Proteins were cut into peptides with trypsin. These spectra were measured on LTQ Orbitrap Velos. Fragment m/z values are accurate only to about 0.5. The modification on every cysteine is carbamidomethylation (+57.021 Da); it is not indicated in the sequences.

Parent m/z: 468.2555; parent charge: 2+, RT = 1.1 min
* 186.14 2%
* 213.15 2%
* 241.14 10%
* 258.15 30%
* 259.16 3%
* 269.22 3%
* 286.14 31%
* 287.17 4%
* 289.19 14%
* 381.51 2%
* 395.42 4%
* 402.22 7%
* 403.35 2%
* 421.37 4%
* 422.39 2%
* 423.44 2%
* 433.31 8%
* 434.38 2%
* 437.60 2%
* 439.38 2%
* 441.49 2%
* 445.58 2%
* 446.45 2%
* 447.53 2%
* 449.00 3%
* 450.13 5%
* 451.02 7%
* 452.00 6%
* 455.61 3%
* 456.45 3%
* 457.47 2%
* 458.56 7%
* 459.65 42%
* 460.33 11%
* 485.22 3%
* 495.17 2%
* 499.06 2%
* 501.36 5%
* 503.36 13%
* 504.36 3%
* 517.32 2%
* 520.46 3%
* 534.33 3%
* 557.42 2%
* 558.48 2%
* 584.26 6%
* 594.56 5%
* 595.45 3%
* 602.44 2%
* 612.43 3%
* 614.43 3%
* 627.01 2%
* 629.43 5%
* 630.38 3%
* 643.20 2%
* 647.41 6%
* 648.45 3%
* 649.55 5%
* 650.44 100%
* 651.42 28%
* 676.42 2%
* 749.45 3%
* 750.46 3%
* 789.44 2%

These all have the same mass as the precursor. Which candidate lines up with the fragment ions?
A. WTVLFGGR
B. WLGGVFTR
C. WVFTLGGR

The answer is C.

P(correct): 99%
Fragment ions: 289.19 = y3, 402.22 = y4, 503.36 = y5, 650.44 = y6, 749.45 = y7, 286.14 = b2, 433.31 = b3, 534.33 = b4, 647.41 = b5, 629.43 = b5-H2O, 258.15 = a2, 676.42 = a6, 459.65 = p-H2O(2+), 403.35 = y4 13C, 434.38 = b3 13C, 504.36 = y5 13C, 651.42 = y6 13C